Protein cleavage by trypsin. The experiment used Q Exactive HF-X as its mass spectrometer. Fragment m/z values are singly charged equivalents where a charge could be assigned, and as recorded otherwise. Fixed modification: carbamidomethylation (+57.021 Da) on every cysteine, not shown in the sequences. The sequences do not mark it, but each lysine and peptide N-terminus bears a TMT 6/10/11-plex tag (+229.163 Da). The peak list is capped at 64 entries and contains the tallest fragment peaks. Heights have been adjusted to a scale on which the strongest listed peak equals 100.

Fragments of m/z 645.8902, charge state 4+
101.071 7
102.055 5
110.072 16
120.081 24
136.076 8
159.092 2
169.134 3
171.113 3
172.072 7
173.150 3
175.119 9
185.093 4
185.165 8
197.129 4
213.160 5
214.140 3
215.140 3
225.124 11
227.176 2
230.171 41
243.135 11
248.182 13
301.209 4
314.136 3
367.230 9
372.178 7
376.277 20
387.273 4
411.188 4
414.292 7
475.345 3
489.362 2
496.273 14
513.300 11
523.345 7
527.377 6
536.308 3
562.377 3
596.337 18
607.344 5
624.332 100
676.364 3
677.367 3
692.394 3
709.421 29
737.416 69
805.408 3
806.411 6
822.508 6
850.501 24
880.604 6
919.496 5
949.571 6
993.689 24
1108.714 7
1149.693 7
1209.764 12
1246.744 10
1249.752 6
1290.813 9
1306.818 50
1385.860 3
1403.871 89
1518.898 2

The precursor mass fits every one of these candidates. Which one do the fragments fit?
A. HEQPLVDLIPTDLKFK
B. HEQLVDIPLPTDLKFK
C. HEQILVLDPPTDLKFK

C; HEQILVLDPPTDLKFK. Matched b and y ions by option: 10 for A, 11 for B and 15 for C.

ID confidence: firm
Assigned peaks: 101.071 imm(Q), 102.055 imm(E), 110.072 imm(H), 120.081 imm(F), 185.165 internal LV-CO, 213.160 internal LV, 227.176 internal IL, 230.171 cleaved tag, 314.136 internal PTD, 367.230 b_1, 376.277 y_1, 411.188 internal DPPT, 496.273 b_2, 523.345 y_2, 596.337 a_3, 624.332 b_3, 709.421 a_4, 737.416 b_4, 822.508 a_5, 850.501 b_5, 880.604 y_3, 949.571 b_6, 993.689 y_4, 1108.714 y_5, 1209.764 y_6, 1306.818 y_7, 1385.860 y_8-H2O, 1403.871 y_8, 1518.898 y_9